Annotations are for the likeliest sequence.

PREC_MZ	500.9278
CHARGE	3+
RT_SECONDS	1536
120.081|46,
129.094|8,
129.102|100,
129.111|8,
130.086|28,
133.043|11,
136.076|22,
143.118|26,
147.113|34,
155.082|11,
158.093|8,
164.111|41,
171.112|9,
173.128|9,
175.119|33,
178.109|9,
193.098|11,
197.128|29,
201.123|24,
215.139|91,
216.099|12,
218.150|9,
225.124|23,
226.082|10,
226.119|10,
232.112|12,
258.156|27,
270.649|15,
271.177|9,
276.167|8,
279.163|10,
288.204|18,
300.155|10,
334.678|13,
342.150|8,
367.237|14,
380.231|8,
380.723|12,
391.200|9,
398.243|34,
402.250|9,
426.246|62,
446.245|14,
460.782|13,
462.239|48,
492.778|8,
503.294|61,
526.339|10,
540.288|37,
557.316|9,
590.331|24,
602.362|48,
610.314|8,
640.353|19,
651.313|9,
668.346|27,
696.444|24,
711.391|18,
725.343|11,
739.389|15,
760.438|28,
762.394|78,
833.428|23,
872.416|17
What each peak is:
y1+ +R	175.119
y2+ +L	288.204
y3+ +N	402.250
y4+ +T	503.294
y5+ +V	602.362
y6+ +C(+57.02)	762.394
y7+ +A	833.428
b2+ +RT	258.156
b3++ +P	178.109
b4+ +A	426.246
b5+ +N	540.288
b5++	270.649
b6+ +Q	668.346
b6++	334.678
b7+ +A	739.389
y1-NH3+	158.093
y2-NH3+	271.177
a1+	129.111
a6+	640.353
a7+	711.391
imm C(cam)	133.043
Top hit: RTPANQAC(+57.02)VTNLR
Confidence in the match: firm, 99%
Molecular formula: C60H105N23O20S
Theoretical neutral mass: 1499.7627 Da
Precursor mass error: -0.7 ppm
Intensity explained: 38%
Observed mass: 1499.762 Da
Order not fixed by the main ion series: R1-T2

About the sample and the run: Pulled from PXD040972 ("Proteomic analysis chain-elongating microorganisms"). A chain-elongating enrichment culture dominated by Clostridium kluyveri was grown in batch bioreactors with ethanol as the only substrate (or with added acetate or butyrate) to test whether the catabolic stoichiometry shifts, for example to direct ethanol-to-hexanoate conversion. Whole-cell shotgun proteomics compared biomass from the inoculum with samples taken at the start of later metabolic phases of the ethanol-only batch, each injected in technical replicate. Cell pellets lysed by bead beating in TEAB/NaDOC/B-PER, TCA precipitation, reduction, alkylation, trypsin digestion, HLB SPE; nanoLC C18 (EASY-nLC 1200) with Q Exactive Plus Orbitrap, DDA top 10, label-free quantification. The sample: organism: Clostridium kluyveri-dominated enrichment culture; material: cell pellet; medium: mineral medium. Protease for the digest: trypsin. Which fragmentation method? HCD.